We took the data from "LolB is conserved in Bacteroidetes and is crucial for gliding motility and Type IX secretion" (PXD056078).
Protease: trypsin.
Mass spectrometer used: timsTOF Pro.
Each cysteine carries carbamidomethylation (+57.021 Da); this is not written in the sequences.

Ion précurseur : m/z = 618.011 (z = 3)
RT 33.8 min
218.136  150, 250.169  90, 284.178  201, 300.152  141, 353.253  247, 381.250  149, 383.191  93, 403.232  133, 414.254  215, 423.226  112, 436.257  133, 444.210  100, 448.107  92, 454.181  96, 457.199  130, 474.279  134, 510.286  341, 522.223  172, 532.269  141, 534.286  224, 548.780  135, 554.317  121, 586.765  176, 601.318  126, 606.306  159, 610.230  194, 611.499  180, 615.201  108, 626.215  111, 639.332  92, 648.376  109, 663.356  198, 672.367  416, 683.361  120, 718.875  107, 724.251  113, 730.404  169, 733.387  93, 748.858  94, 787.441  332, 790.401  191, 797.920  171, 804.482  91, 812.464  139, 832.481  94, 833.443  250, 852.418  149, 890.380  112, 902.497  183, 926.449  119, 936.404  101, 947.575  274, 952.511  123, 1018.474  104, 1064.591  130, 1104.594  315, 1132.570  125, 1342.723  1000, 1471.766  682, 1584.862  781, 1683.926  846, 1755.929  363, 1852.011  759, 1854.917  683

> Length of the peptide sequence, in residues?
The peptide has 17 residues.

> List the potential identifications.
* PAVIEPITEIKEENAAK (confident)

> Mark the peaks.
y12 1342.72
y15 1683.93
y14 1584.86
p 1852.01
y13 1471.77
b5 510.29
y15-H2O++ 833.44
a4 353.25
y12-NH3++ 663.36
y8 902.50
b4 381.25
y5 532.27
y4 403.23
y10 1132.57
int(PITEI) 554.32

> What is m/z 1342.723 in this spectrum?
The ion at m/z 1342.723 is y12, corresponding to the last 12 residues (PITEIKEENAAK), charge 1+.

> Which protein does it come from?
Uncharacterized protein (SAMN05444388_102164, A0A1M5ILU5), residues 98 to 114.